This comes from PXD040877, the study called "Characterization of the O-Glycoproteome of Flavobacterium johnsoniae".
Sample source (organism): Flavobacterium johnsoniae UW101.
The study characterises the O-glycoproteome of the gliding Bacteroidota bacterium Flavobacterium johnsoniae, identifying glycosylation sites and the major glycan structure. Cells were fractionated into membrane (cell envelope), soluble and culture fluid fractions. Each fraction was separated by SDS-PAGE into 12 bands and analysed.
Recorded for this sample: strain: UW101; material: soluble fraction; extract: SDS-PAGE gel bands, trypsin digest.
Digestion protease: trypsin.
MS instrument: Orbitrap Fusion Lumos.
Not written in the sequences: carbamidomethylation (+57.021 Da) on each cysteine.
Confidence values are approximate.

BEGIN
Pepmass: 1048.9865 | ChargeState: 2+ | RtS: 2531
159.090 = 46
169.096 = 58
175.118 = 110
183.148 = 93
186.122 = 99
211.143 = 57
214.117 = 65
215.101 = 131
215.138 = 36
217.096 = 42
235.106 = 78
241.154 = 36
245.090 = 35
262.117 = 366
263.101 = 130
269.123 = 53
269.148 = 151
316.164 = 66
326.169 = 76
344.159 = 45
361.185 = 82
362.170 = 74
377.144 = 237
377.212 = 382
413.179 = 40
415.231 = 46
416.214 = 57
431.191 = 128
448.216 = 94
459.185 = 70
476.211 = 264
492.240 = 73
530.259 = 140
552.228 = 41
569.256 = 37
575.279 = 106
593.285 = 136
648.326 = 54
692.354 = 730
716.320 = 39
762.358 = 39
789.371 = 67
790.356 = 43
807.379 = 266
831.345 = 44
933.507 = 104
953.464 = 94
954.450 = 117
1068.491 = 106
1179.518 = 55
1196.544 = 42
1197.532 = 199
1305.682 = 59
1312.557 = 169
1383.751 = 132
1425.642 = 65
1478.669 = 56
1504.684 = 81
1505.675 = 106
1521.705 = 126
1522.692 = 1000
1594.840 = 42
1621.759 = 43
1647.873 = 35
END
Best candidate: VDFNVPLDENFN(+0.98)VTDTTR - 98%
Modifications: deamidation on N12
Matched intensity: 77%
Backbone bonds with an ion: 15 of 17
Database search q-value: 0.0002
Protein match: Phosphoglycerate kinase (pgk, A1E5U7)
Taxon: Flavobacterium johnsoniae
Measured neutral mass: 2095.958 Da
Annotation:
m/z 175.12: y1
m/z 183.15: int. PL-CO
m/z 186.12: int. NV-CO
m/z 211.14: int. PL
m/z 214.12: int. NV
m/z 215.10: b2
m/z 235.11: int. DF-CO
m/z 262.12: int. FN
m/z 263.10: int. DF
m/z 326.17: int. PLD
m/z 344.16: b3-H2O
m/z 361.19: int. FNV
m/z 362.17: b3
m/z 377.14: int. DFN
m/z 377.21: y3
m/z 448.22: a4
m/z 459.19: b4-NH3
m/z 476.21: b4
m/z 492.24: y4
m/z 569.26: int. PLDEN
m/z 575.28: b5
m/z 593.29: y5
m/z 692.35: y6
m/z 716.32: int. PLDENF
m/z 789.37: y7-H2O
m/z 790.36: y7-NH3
m/z 807.38: y7
m/z 954.45: y8
m/z 1068.49: y9
m/z 1179.52: y10-H2O
m/z 1197.53: y10
m/z 1312.56: y11
m/z 1425.64: y12
m/z 1504.68: b13
m/z 1505.68: y13-NH3
m/z 1522.69: y13
m/z 1621.76: y14